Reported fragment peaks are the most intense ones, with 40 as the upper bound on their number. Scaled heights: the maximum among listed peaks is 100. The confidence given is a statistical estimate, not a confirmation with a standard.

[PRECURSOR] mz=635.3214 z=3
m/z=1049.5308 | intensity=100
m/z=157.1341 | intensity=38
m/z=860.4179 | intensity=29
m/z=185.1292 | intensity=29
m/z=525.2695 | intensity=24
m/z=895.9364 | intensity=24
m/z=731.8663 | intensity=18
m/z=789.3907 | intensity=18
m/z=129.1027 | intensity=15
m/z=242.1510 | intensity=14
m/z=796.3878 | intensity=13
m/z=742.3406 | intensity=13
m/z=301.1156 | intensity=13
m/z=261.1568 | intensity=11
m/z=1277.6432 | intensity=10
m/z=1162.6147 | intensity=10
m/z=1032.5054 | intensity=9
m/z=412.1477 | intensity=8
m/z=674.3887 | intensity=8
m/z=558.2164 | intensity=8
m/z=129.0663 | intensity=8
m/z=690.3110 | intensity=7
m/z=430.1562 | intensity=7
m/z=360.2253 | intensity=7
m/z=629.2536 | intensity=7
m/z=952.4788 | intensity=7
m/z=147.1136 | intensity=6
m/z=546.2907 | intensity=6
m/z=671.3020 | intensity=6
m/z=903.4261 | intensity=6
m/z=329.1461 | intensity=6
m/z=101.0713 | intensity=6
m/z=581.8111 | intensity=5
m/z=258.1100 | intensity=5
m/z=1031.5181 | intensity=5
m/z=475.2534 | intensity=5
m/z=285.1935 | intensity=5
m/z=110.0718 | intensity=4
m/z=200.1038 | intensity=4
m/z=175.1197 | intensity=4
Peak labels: 147.1136 (y_1 +K), 261.1568 (y_2 +N), 360.2253 (y_3 +V), 475.2534 (y_4 +D), 546.2907 (y_5 +A), 674.3887 (y_6 +K), 1049.5308 (y_9 +PYD), 525.2695 (y_9²⁺), 1162.6147 (y_10 +I), 581.8111 (y_10²⁺), 1277.6432 (y_11 +D), 731.8663 (y_13²⁺ +GQ), 796.3878 (y_14²⁺ +E), 860.4179 (y_16²⁺ +GA), 895.9364 (y_17²⁺ +A), 185.1292 (b_2 +IA), 242.1510 (b_3 +G), 742.3406 (b_8), 952.4788 (b_10 +IP), 129.1027 (y_1-H2O), 1031.5181 (y_9-H2O), 1032.5054 (y_9-NH3), 157.1341 (a_2), 129.0663 (internal-AG), 200.1038 (internal-AGA), 258.1100 (internal-GAE), 301.1156 (internal-GQD), 329.1461 (internal-DVN), 430.1562 (internal-EGQD), 690.3110 (internal-PYDKAD), 101.0713 (imm. Q)
Best candidate: IAGAEGQDIPYDKADVNK (confidence 0.99)
Modified residues: none; Formula: C82H130N22O30; Intensity explained: 87%; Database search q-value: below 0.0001; Protein's organism: Methanococcus maripaludis; Residues the ladder does not order: G6-Q7, Y11-D12

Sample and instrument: Organisms in this study: Nitratidesulfovibrio vulgaris str. Hildenborough and Methanococcus maripaludis S2. Sample details: material: whole cells; medium: CCMA medium, anaerobic, 37 °C; time: stationary phase. The sample was digested using trypsin. The mass spectrometer used was Orbitrap Exploris 480, with HCD as the fragmentation method.